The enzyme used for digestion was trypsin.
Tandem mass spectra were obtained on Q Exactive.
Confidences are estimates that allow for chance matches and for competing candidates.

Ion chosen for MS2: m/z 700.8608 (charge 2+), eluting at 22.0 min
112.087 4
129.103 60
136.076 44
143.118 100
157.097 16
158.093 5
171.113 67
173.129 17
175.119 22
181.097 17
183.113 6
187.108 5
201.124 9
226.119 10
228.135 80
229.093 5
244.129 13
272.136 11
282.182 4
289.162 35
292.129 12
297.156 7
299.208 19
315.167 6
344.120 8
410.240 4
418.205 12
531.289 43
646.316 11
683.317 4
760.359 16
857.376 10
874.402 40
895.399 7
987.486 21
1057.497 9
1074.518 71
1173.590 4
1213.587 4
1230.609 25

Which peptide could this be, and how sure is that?
AVGVSLNNDLENR
Confidence: 99%

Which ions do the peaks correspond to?
112.087 imm R-NH3, 129.103 int(VG-CO), 143.118 a2, 157.097 int(VG), 158.093 y1-NH3, 171.113 b2, 173.129 int(SL-CO), 175.119 y1, 183.113 int(SL-H2O), 187.108 int(VS), 201.124 int(SL), 226.119 int(GVS-H2O), 228.135 b3, 229.093 int(NN), 244.129 int(GVS), 272.136 y2-NH3, 289.162 y2, 297.156 int(SLN-H2O), 315.167 int(SLN), 344.120 int(NND), 418.205 y3, 531.289 y4, 646.316 y5, 760.359 y6, 857.376 y7-NH3, 874.402 y7, 987.486 y8, 1057.497 y9-NH3, 1074.518 y9, 1173.590 y10, 1213.587 y11-NH3, 1230.609 y11

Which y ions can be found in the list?
y1, y2, y3, y4, y5, y6, y7, y8, y9, y10 and y11.

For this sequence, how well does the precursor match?
Referenced to the computed m/z of 700.8601, the error is +1.1 ppm.

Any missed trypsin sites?
Zero missed sites.